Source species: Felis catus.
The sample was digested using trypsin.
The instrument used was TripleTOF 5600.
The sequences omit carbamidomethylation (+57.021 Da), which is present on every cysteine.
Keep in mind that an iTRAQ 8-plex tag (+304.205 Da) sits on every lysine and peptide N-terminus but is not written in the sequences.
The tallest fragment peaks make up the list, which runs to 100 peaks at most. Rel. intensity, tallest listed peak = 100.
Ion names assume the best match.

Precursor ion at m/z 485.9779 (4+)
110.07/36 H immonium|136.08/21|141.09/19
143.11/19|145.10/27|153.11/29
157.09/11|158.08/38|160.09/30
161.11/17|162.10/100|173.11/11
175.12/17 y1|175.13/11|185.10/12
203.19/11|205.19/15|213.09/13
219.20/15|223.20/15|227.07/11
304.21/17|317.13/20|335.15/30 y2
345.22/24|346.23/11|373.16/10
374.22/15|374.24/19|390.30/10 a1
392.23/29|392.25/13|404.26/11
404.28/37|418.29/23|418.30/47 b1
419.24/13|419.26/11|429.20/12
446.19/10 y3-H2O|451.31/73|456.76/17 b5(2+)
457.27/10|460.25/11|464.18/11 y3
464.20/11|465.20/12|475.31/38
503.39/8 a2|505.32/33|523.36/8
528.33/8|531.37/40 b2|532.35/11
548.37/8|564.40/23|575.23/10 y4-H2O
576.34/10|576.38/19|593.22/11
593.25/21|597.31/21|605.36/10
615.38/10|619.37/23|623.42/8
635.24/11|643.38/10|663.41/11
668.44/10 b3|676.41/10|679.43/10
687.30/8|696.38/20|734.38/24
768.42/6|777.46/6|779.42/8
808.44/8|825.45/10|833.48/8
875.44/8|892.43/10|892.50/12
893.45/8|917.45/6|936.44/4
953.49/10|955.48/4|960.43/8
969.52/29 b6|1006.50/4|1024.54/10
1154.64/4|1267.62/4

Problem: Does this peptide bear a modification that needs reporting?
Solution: The answer is no.

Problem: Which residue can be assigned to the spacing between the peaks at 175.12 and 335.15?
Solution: The gap is 160.03, which matches cysteine (C) with carbamidomethylation, residue mass 160.03.

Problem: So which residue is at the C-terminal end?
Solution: Arginine [R].

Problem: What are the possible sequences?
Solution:
* IIHEDGYSEEECR (firm)